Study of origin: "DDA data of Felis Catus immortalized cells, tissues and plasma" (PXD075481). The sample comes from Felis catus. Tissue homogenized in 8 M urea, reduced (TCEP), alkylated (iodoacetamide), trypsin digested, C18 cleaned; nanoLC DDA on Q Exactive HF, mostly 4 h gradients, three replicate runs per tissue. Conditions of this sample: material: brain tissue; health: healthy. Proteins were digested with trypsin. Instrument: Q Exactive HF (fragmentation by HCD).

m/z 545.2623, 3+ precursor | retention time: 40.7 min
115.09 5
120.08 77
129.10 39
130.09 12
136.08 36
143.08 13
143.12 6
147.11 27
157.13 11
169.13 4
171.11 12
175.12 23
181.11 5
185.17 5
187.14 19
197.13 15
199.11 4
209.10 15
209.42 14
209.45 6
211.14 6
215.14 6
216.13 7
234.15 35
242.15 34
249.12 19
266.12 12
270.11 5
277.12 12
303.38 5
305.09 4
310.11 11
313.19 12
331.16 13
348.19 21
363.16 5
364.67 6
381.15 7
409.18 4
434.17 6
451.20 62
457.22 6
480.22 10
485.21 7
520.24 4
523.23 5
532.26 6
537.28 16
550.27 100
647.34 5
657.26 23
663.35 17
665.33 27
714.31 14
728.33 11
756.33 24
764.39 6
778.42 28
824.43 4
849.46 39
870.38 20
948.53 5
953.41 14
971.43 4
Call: FEAHGDVNTIVCNSK
Match confidence: 0.99
Other candidates: none in contention
Chemical formula: C69H108N20O24S | Calculated monoisotopic mass: 1632.7566 Da | Matched intensity: 64% | Bond coverage: 11 of 14 | Measured neutral mass: 1632.765 Da | Order not fixed by the main ion series: F1-E2, A3-H4, G5-D6
Fragment annotation: {"imm(F)": 120.08, "y1-18": 129.10, "y1-17": 130.09, "y1": 147.11, "AH-28 internal": 181.11, "TI-28 internal": 187.14, "TI-18 internal": 197.13, "AH internal": 209.10, "TI internal": 215.14, "y2-18": 216.13, "y2": 234.15, "a2": 249.12, "AHG internal": 266.12, "b2": 277.12, "CNS internal": 305.09, "HGD internal": 310.11, "y3-17": 331.16, "y3": 348.19, "AHGD internal": 381.15, "HGDV internal": 409.18, "y4-17": 434.17, "y4": 451.20, "a4": 457.22, "b4": 485.21, "y5-18": 532.26, "y5": 550.27, "b6": 657.26, "y6": 663.35, "a7": 728.33, "b7": 756.33, "y7": 764.39, "b8": 870.38, "b9-18": 953.41, "b9": 971.43}